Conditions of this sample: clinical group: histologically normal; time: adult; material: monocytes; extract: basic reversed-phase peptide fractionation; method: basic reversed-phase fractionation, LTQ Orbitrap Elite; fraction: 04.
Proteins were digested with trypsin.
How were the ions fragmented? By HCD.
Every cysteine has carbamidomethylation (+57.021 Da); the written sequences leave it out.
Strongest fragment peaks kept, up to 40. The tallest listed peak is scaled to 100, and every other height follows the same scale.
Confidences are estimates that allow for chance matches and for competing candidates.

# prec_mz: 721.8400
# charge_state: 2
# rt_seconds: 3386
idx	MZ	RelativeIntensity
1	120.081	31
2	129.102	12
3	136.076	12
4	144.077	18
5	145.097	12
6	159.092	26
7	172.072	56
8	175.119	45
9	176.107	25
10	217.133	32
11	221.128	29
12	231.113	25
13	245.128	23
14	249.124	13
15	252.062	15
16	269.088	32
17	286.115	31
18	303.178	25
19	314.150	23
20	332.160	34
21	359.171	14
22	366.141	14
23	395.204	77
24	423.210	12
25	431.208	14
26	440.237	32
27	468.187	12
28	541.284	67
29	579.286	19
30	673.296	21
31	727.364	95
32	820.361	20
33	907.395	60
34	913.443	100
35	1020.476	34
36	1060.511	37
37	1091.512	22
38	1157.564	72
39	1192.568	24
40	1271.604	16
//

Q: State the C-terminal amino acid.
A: R, that is, arginine.

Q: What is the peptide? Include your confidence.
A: [Carbamyl]-QNPFWWTHQR
Estimated probability: 0.99

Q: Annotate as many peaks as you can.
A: 120.081: imm. F | 144.077: a1 | 159.092: imm. W | 172.072: b1 | 175.119: y1 | 217.133: internal PF-28 | 245.128: internal PF | 269.088: b2-17 | 286.115: b2 | 303.178: y2 | 359.171: internal NPF | 366.141: b3-17 | 423.210: y3-17 | 431.208: internal PFW | 440.237: y3 | 541.284: y4 | 579.286: y8^2 | 727.364: y5 | 913.443: y6 | 1060.511: y7 | 1157.564: y8 | 1271.604: y9

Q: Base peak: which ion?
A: It is y6 at m/z 913.443: the last 6 residues (WWTHQR), charge 1+.

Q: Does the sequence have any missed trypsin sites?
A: No site was missed.

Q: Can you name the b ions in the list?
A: b1 and b2.

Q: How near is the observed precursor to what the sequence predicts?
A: The calculated m/z is 721.8393, so the error is +1.0 ppm.